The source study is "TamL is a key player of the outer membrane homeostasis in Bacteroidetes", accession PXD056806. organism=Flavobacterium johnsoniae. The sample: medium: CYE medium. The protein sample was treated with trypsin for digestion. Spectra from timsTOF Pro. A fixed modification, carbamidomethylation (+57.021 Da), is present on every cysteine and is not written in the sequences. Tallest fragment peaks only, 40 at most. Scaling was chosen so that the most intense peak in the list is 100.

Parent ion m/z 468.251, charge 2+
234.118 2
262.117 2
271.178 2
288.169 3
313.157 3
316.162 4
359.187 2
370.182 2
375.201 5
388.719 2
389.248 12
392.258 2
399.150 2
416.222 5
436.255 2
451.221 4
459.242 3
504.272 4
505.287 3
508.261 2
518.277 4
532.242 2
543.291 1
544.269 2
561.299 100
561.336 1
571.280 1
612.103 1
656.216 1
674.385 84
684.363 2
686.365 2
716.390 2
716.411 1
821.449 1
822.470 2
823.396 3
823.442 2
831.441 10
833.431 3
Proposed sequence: NFIGDTIR
Reliability: near certain
Elemental formula: C41H66N12O13 | Intensity explained: 74% | Measured neutral mass: 934.487 Da | Order not fixed by the main ion series: T6-R8
Fragment assignments: {"y3": 389.248, "y4": 504.272, "y5": 561.299, "y6": 674.385, "y7": 821.449, "b2": 262.117, "b3": 375.201, "y2-NH3": 271.178, "y5-H2O": 543.291, "y5-NH3": 544.269, "parent-H2O(2+)": 459.242}